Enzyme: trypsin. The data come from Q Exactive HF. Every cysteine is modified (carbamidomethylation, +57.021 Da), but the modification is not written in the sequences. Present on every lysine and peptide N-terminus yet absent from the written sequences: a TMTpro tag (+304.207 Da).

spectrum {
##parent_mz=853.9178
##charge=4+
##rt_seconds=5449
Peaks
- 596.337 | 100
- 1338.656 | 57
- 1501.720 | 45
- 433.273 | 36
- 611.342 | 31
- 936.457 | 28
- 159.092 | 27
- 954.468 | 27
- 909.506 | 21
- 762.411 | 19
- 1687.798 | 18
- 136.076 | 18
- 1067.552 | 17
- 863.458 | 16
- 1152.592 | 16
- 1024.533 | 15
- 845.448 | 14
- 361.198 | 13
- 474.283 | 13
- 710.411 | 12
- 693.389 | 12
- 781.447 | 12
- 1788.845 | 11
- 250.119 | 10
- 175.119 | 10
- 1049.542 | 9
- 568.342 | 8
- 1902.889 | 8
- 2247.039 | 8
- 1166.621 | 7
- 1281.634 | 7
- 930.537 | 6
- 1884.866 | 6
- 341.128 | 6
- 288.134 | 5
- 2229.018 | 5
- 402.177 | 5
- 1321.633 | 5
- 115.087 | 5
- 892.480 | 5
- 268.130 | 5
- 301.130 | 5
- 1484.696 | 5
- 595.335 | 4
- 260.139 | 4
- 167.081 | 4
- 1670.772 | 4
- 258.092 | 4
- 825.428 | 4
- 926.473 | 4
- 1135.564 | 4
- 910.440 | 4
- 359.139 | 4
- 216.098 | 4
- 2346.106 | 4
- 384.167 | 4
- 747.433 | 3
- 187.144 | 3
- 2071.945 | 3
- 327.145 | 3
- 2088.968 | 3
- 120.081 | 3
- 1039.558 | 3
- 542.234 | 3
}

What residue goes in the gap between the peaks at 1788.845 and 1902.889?
The peaks are 114.044 apart, matching asparagine (N) with residue mass 114.043.

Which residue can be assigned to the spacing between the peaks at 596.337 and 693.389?
The step is 97.052; proline (P) has residue mass 97.053 and matches it.

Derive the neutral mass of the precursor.
3411.642 Da, where the mass equals 4 times (m/z − 1.00728).

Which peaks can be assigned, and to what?
175.119  y1
361.198  y2
474.283  y3
611.342  y4
710.411  y5
781.447  y6
909.506  y7
1024.533  y8
1152.592  y9
1281.634  y10
1338.656  y11
1501.720  y12
1687.798  y13
1788.845  y14
1902.889  y15
2088.968  y16
2247.039  y18
2346.106  y19
433.273  b1
596.337  b2
693.389  b3
954.468  b5
1067.552  b6
1166.621  b7
892.480  y7-NH3
1135.564  y9-NH3
1321.633  y11-NH3
1484.696  y12-NH3
1670.772  y13-NH3
1884.866  y15-H2O
2071.945  y16-NH3
2229.018  y18-H2O
936.457  b5-H2O
1049.542  b6-H2O
568.342  a2
926.473  a5
1039.558  a6
216.098  int NT
258.092  int PC
260.139  int TW-CO
288.134  int TW
301.130  int WN
341.128  int PCT-H2O
359.139  int PCT
384.167  int TWN-H2O
402.177  int TWN
136.076  immonium Y
159.092  immonium W

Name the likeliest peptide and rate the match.
- QYPCTLVGTWNTWYGEQDQAVHLWR, 0.99

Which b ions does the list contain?
b1, b2, b3, b5, b6 and b7.

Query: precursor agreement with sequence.
The computed m/z is 853.9178; the error is therefore 0.0 ppm.

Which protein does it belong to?
Glioblastoma amplified sequence (Nipsnap2, Q5RK08), residues 100 to 124.

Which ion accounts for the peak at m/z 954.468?
The m/z 954.468 peak is b5, meaning the first 5 residues (QYPCT), charge 1+.